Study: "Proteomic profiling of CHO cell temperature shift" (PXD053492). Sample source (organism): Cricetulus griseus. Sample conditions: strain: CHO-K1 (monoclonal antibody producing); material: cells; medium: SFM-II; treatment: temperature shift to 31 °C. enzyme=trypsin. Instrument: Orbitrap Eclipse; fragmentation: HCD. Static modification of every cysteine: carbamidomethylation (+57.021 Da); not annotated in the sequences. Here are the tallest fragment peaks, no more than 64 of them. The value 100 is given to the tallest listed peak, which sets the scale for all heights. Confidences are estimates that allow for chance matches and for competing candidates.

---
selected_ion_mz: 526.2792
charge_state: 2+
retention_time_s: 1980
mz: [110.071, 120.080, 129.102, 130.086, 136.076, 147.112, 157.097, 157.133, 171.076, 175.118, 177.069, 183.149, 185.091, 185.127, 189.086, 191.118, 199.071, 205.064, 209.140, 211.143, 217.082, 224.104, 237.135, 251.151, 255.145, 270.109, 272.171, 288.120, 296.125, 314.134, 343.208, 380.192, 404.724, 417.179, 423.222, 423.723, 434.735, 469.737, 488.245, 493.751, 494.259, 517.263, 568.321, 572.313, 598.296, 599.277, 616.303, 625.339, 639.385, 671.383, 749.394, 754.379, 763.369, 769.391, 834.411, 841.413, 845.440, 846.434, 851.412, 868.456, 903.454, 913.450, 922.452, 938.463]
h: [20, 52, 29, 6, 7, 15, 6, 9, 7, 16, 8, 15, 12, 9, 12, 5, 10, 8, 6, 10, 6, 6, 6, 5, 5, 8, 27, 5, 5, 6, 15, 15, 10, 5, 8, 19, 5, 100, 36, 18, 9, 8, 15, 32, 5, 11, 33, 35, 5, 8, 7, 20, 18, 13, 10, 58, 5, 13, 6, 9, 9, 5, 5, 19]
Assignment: LPSEGPQPAR
How sure: 0.98
Competing matches: none
Modified residues: none
Elemental formula: C45H74N14O15
Error: -1.9 ppm
Intensity explained: 35%
Backbone bonds with an ion: 7 of 9
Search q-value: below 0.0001
Taxon: Cricetulus griseus
Observed mass: 1050.544 Da
What each peak is: 175.118 -> y1, 343.208 -> y3, 568.321 -> y5, 625.339 -> y6, 754.379 -> y7, 841.413 -> y8, 938.463 -> y9, 469.737 -> y9(2+), 211.143 -> b2, 183.149 -> a2, 296.125 -> internal-PSE-H2O, 314.134 -> internal-PSE, 380.192 -> internal-GPQP